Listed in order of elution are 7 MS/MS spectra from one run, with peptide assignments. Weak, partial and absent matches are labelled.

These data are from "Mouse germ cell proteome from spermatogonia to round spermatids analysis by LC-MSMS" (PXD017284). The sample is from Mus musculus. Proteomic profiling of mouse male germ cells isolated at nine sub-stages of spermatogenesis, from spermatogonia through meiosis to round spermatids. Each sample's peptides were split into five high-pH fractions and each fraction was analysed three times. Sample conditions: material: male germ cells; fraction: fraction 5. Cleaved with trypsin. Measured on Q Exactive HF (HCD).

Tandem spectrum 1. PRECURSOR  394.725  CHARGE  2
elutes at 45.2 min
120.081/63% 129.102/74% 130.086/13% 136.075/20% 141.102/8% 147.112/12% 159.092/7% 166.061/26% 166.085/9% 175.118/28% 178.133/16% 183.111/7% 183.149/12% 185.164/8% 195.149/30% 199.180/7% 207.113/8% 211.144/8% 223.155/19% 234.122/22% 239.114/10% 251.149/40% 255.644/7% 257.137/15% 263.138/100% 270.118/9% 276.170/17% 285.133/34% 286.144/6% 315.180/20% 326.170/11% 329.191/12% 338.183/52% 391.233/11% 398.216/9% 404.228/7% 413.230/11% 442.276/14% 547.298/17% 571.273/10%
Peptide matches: unassigned

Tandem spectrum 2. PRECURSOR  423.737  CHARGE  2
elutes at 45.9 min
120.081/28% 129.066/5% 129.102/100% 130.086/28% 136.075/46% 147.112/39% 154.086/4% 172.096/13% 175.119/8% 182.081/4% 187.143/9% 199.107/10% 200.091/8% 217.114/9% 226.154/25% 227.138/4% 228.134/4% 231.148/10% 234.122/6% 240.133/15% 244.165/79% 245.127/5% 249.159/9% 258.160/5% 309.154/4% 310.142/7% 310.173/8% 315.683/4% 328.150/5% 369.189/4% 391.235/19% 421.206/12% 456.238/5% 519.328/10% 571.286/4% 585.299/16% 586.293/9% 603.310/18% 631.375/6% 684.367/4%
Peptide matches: not identified

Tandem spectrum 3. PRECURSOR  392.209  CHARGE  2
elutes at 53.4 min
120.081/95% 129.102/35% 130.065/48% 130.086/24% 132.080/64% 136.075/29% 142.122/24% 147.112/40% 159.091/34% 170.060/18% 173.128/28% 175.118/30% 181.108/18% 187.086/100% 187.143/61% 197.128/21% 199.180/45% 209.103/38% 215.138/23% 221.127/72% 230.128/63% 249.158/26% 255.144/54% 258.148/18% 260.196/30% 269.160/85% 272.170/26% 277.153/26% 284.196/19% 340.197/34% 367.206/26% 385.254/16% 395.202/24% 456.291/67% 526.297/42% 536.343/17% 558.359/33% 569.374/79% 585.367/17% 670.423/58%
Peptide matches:
1) WAPQGPK | 0.55
Assigned peaks: 129.10 y1-H2O, 130.09 y1-NH3, 147.11 y1, 159.09 imm W, 230.13 a2, 255.14 y5-NH3^2, 526.30 y5
Another precursor seems to contribute: ITLALPR, 2+, precursor 392.26. Ions: 175.12 y1, 215.14 b2, 272.17 y2, 385.25 y3, 456.29 y4, 569.37 y5, 670.42 y6

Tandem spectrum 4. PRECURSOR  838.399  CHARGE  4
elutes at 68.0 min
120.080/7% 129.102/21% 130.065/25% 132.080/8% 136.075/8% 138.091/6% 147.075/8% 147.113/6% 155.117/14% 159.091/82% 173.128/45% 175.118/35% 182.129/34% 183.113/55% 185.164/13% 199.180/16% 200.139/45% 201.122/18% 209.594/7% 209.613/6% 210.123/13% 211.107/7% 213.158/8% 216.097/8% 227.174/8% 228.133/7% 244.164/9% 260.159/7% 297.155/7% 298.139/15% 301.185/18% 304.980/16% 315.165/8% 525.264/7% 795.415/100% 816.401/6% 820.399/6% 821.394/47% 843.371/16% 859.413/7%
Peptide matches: unknown

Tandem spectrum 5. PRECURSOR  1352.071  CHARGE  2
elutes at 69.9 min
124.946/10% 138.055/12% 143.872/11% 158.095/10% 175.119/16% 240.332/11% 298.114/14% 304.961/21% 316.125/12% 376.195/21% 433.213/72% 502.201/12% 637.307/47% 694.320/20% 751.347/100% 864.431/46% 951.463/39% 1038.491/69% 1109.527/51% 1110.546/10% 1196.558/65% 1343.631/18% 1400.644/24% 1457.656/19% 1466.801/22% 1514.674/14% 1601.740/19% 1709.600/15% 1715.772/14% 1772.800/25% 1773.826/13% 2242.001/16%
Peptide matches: unknown

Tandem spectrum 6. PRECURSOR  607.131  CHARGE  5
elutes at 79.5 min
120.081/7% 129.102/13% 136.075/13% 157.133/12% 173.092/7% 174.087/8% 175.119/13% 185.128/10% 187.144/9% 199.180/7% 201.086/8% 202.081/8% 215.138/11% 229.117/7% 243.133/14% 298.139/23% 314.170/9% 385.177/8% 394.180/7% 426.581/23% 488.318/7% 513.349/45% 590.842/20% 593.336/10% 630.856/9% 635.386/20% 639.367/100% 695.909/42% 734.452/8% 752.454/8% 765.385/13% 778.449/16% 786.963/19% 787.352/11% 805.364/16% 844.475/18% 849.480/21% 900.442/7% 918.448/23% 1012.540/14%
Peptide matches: unknown

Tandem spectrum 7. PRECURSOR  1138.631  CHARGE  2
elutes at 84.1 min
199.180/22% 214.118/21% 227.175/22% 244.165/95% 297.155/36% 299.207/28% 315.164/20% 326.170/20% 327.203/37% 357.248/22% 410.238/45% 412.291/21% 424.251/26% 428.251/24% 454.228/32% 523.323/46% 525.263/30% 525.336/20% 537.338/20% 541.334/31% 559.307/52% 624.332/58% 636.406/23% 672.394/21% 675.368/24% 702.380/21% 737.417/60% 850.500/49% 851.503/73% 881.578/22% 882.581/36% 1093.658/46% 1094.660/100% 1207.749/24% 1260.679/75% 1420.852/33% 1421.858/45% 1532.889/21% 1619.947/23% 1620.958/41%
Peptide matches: unassigned